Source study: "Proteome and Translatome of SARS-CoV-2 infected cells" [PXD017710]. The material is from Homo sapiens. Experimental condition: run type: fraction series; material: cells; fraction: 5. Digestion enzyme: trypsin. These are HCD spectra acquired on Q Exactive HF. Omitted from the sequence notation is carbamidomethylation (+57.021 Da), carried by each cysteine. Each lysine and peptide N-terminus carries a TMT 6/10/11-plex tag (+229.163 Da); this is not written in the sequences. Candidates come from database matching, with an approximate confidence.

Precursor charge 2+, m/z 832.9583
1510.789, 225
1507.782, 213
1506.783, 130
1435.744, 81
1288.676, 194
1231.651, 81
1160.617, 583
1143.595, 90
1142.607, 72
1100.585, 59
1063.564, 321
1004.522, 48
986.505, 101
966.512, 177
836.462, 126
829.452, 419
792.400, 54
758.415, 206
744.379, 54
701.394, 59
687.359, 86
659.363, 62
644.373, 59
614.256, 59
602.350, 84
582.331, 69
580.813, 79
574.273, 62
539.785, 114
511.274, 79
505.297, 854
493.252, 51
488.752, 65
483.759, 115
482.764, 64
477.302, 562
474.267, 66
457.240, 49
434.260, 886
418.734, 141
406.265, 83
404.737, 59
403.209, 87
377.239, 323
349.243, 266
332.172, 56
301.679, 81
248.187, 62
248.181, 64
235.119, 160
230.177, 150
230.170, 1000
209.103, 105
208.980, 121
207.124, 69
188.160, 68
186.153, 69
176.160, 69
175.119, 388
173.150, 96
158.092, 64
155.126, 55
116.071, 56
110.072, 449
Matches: {"FGAPPHAGGGIGLER": "99%"}
Mods: only the fixed ones | Elemental formula: C72[13C]4H118N21[15N]O20 | Error: +1.4 ppm | Bond coverage: 12 of 14 | Protein's organism: Homo sapiens | Measured neutral mass: 1663.902 Da
Assigned peaks: [(110.072, "imm H"), (158.092, "y_1-NH3"), (175.119, "y_1"), (207.124, "int PH-CO"), (209.103, "int HA"), (230.170, "cleaved tag"), (235.119, "int PH"), (332.172, "int PPH"), (349.243, "a_1"), (377.239, "b_1"), (403.209, "int APPH"), (406.265, "a_2"), (434.260, "b_2"), (457.240, "y_4-NH3"), (474.267, "y_4"), (477.302, "a_3"), (482.764, "b_8²⁺"), (483.759, "y_10²⁺"), (505.297, "b_3"), (511.274, "b_9²⁺"), (539.785, "b_10²⁺"), (580.813, "y_12²⁺"), (602.350, "b_4"), (644.373, "y_6"), (701.394, "y_7"), (758.415, "y_8"), (829.452, "y_9"), (836.462, "b_6"), (966.512, "y_10"), (1063.564, "y_11"), (1142.607, "y_12-H2O"), (1143.595, "y_12-NH3"), (1160.617, "y_12"), (1231.651, "y_13"), (1288.676, "y_14")]